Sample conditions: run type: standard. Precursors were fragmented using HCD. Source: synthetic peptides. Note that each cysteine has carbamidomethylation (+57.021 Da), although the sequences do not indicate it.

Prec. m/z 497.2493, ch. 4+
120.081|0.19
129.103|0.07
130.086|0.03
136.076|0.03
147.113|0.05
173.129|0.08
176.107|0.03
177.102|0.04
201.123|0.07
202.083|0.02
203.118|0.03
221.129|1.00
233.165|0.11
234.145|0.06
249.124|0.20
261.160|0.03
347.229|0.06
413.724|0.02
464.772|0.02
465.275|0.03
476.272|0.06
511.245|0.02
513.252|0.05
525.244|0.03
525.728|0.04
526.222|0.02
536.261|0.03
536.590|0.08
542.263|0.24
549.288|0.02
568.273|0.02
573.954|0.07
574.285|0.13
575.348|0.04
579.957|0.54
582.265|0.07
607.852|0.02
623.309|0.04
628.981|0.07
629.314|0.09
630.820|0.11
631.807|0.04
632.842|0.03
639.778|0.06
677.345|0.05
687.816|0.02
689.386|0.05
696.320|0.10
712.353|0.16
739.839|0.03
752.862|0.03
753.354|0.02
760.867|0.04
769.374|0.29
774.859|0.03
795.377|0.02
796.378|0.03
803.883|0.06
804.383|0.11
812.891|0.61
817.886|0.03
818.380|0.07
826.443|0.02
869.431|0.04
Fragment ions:
imm. F	120.081
y1-H2O	129.103
y1-NH3	130.086
imm. Y	136.076
y1	147.113
internal LS-CO	173.129
internal LS	201.123
internal SN	202.083
a2	221.129
internal FL-CO	233.165
y2	234.145
b2	249.124
internal FL	261.160
y3	347.229
y7++	413.724
y4	476.272
y12+++	513.252
y13+++	542.263
y9++	549.288
y14+++	579.957
y15+++	628.981
y15+++ isotope	629.314
y10++	630.820
y6	689.386
y11++	712.353
y12-NH3++	760.867
y12++	769.374
y13-H2O++	803.883
y13-NH3++	804.383
y13++	812.891
y7	826.443
y14++	869.431
Peptide call: TFLSNYYRDHNVELSK
Match probability: 99%
Formula: C89H132N24O28
Calculated monoisotopic mass: 1984.9643 Da
Error: +1.9 ppm
Intensity explained: 78%